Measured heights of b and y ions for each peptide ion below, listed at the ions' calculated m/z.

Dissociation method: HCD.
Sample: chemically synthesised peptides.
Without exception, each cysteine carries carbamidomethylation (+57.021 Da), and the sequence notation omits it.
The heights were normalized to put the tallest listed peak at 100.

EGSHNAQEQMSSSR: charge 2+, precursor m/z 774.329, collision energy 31
175.119 | 7 = y1; 262.151 | 4 = y2; 349.183 | 14 = y3; 411.162 | 21 = b4
436.215 | 29 = y4; 525.205 | 25 = b5; 567.255 | 21 = y5; 596.242 | 18 = b6
637.781 | 82 = y11^2; 681.297 | 29 = y12^2; 695.314 | 29 = y6; 709.807 | 32 = y13^2
724.301 | 11 = b7; 824.357 | 50 = y7; 952.415 | 57 = y8; 981.402 | 4 = b9
1023.452 | 82 = y9; 1137.495 | 100 = y10

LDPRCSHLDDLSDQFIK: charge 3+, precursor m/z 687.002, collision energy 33
147.113 | 64 = y1; 229.118 | 16 = b2; 260.197 | 33 = y2; 407.265 | 15 = y3
433.701 | 100 = b7^2; 490.243 | 7 = b8^2; 535.324 | 18 = y4; 547.756 | 34 = b9^2
605.269 | 42 = b10^2; 650.351 | 12 = y5; 661.812 | 16 = b11^2; 705.328 | 7 = b12^2
729.335 | 3 = b6; 737.383 | 42 = y6; 762.841 | 25 = b13^2; 826.870 | 27 = b14^2
850.467 | 19 = y7; 866.394 | 22 = b7; 867.417 | 6 = y14^2; 900.404 | 6 = b15^2
915.944 | 18 = y15^2; 965.494 | 28 = y8; 979.478 | 4 = b8; 1080.521 | 46 = y9
1094.505 | 6 = b9; 1193.605 | 13 = y10

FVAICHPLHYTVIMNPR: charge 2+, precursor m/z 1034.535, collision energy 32
175.119 | 5 = y1; 247.144 | 21 = b2; 272.172 | 12 = y2; 318.181 | 33 = b3
386.215 | 4 = y3; 431.265 | 7 = b4; 517.255 | 7 = y4; 565.792 | 5 = y9^2
591.296 | 5 = b5; 622.334 | 1 = y10^2; 630.339 | 7 = y5; 670.334 | 2 = b11^2
670.861 | 10 = y11^2; 719.869 | 2 = b12^2; 728.355 | 21 = b6; 739.390 | 9 = y12^2
819.406 | 12 = y13^2; 825.408 | 2 = b7; 830.455 | 13 = y7; 875.948 | 9 = y14^2
911.466 | 14 = y15^2; 938.492 | 5 = b8; 961.000 | 3 = y16^2; 993.519 | 24 = y8
1075.551 | 6 = b9; 1130.578 | 23 = y9; 1238.614 | 2 = b10; 1243.662 | 10 = y10
1339.662 | 2 = b11; 1340.714 | 100 = y11; 1438.730 | 2 = b12; 1477.773 | 16 = y12
1551.814 | 3 = b13; 1637.804 | 14 = y13; 1682.854 | 1 = b14; 1750.888 | 1 = y14
1796.897 | 2 = b15; 1821.925 | 1 = y15

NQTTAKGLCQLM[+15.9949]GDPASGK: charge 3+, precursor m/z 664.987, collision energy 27
147.113 | 4 = y1; 204.134 | 8 = y2; 243.109 | 56 = b2; 291.166 | 15 = y3
344.156 | 8 = b3; 362.203 | 2 = y4; 389.674 | 5 = y8^2; 445.204 | 2 = b4
446.216 | 12 = y9^2; 459.256 | 89 = y5; 487.740 | 3 = b9^2; 510.245 | 3 = y10^2
551.769 | 2 = b10^2; 574.283 | 4 = y6; 590.260 | 7 = y11^2; 608.311 | 3 = b11^2
631.305 | 47 = y7; 646.802 | 2 = y12^2; 701.358 | 3 = b7; 739.361 | 11 = y14^2
774.879 | 17 = y15^2; 778.340 | 52 = y8; 814.442 | 5 = b8; 816.379 | 5 = b15^2
825.403 | 39 = y16^2; 875.927 | 100 = y17^2; 891.424 | 24 = y9; 939.956 | 2 = y18^2
974.472 | 6 = b9; 1019.483 | 8 = y10; 1102.531 | 7 = b10; 1179.513 | 5 = y11
1292.597 | 11 = y12; 1349.619 | 6 = y13

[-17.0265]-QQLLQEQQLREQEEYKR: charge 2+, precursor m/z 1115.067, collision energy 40
175.119 | 73 = y1; 240.098 | 56 = b2; 303.214 | 9 = y2; 353.182 | 100 = b3
466.266 | 43 = b4; 569.286 | 1 = y8^2; 594.325 | 5 = b5; 595.320 | 17 = y4
625.828 | 1 = y9^2; 689.857 | 2 = y10^2; 723.367 | 9 = b6; 724.362 | 8 = y5
753.887 | 9 = y11^2; 852.421 | 11 = y6; 882.432 | 1 = b14^2; 938.979 | 2 = y14^2
979.484 | 2 = b8; 981.464 | 12 = y7; 995.521 | 2 = y15^2; 1092.568 | 1 = b9
1248.670 | 3 = b10; 1377.712 | 2 = b11; 1378.707 | 1 = y10; 1505.771 | 1 = b12
1634.813 | 4 = b13; 1635.808 | 2 = y12; 1763.856 | 4 = b14

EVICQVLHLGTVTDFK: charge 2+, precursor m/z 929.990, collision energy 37
147.113 | 56 = y1; 229.118 | 92 = b2; 294.181 | 100 = y2; 342.202 | 18 = b3
409.208 | 23 = y3; 502.233 | 13 = b4; 509.272 | 4 = y9^2; 510.256 | 31 = y4
609.324 | 12 = y5; 630.292 | 18 = b5; 710.372 | 11 = y6; 729.360 | 20 = b6
767.393 | 48 = y7; 815.935 | 3 = y14^2; 842.444 | 6 = b7; 880.477 | 39 = y8
979.503 | 15 = b8; 1017.536 | 39 = y9; 1092.587 | 12 = b9; 1130.620 | 26 = y10
1149.609 | 4 = b10; 1229.689 | 11 = y11; 1517.778 | 6 = y13

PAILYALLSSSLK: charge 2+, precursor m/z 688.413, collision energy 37
147.113 | 5 = y1; 169.097 | 100 = b2; 260.197 | 5 = y2; 282.181 | 60 = b3
347.229 | 8 = y3; 395.265 | 9 = b4; 434.261 | 12 = y4; 521.293 | 23 = y5
558.329 | 3 = b5; 629.366 | 4 = b6; 634.377 | 15 = y6; 742.450 | 3 = b7
747.461 | 14 = y7; 818.498 | 23 = y8; 981.562 | 35 = y9; 1094.646 | 23 = y10
1207.730 | 8 = y11; 1278.767 | 5 = y12

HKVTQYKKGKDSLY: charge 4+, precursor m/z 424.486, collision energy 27
182.081 | 39 = y1; 266.161 | 3 = b2; 338.535 | 2 = b8^3; 438.582 | 2 = b11^3
443.251 | 2 = b7^2; 467.593 | 7 = b12^3; 505.288 | 100 = b13^3; 507.298 | 1 = b8^2
551.301 | 1 = y9^2; 657.370 | 2 = b11^2; 700.886 | 2 = b12^2; 757.428 | 1 = b13^2

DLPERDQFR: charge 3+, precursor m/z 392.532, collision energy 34
175.119 | 20 = y1; 229.118 | 5 = b2; 322.187 | 4 = y2; 361.191 | 15 = y5^2
425.712 | 30 = y6^2; 450.246 | 19 = y3; 474.238 | 100 = y7^2; 565.273 | 10 = y4

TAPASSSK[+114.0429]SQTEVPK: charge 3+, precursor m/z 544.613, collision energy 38
147.113 | 12 = y1; 173.092 | 22 = b2; 244.166 | 100 = y2; 343.234 | 10 = y3
472.277 | 5 = y4; 515.780 | 2 = y8^2; 559.296 | 1 = y9^2; 573.324 | 15 = y5
646.328 | 2 = y11^2; 681.847 | 2 = y12^2; 701.383 | 8 = y6; 730.373 | 7 = y13^2
788.415 | 22 = y7; 1030.553 | 3 = y8; 1204.617 | 3 = y10; 1291.649 | 4 = y11

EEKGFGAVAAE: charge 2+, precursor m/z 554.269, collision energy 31
148.060 | 100 = y1; 219.098 | 85 = y2; 259.092 | 3 = b2; 290.135 | 16 = y3
360.172 | 8 = b7^2; 387.187 | 4 = b3; 389.203 | 3 = y4; 409.706 | 20 = b8^2
444.209 | 1 = b4; 445.224 | 9 = b9^2; 591.277 | 4 = b5; 648.299 | 2 = b6
719.336 | 33 = b7; 818.404 | 26 = b8; 849.446 | 3 = y9; 889.441 | 25 = b9
960.479 | 5 = b10

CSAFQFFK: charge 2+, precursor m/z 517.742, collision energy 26
147.113 | 21 = y1; 248.070 | 36 = b2; 294.181 | 23 = y2; 319.107 | 27 = b3
358.692 | 2 = y5^2; 394.211 | 2 = y6^2; 441.250 | 28 = y3; 466.175 | 6 = b4
569.308 | 27 = y4; 594.234 | 5 = b5; 716.377 | 62 = y5; 741.302 | 5 = b6
787.414 | 100 = y6; 874.446 | 48 = y7; 888.371 | 3 = b7

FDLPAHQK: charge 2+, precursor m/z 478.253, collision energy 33
147.113 | 6 = y1; 263.103 | 60 = b2; 275.171 | 9 = y2; 290.664 | 21 = y5^2
347.206 | 7 = y6^2; 376.187 | 2 = b3; 412.230 | 29 = y3; 483.267 | 15 = y4
580.320 | 100 = y5; 693.404 | 23 = y6; 808.431 | 17 = y7

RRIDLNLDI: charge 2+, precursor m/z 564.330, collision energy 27
132.102 | 2 = y1; 247.129 | 4 = y2; 271.164 | 13 = b4^2; 327.706 | 1 = b5^2
360.213 | 1 = y3; 384.727 | 6 = b6^2; 441.269 | 7 = b7^2; 498.783 | 100 = b8^2
541.320 | 14 = b4; 587.340 | 5 = y5